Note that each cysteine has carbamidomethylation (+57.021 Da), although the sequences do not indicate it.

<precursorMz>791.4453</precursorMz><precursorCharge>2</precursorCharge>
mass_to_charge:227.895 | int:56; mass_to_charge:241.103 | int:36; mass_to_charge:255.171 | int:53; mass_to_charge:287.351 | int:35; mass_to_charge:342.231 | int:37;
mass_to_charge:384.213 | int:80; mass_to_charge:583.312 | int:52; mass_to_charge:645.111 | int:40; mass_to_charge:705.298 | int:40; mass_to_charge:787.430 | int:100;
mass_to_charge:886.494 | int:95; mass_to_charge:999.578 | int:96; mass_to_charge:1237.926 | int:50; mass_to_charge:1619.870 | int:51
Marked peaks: y6 (787.430); y7 (886.494); y8 (999.578); b2 (255.171); b3 (384.213); b5 (583.312)
Peptide: (fo)-LLEQALVIEEQLR, probability 40%; alternatively something unlisted, probability 60%
Observed mass: 1580.876 Da

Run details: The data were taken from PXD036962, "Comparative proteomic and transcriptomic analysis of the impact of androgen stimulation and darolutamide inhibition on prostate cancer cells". The analysed material came from Homo sapiens. Androgen-sensitive VCaP prostate cancer cells were stimulated with the synthetic androgen R1881 and treated with the AR antagonist darolutamide, and profiled by label-free proteomics at two time points. The study compares protein responses with transcript responses to androgen stimulation and AR inhibition. Sample conditions: strain: VCaP; material: prostate cancer cell line. The proteins had been digested by trypsin. Instrument: Q Exactive Plus, HCD.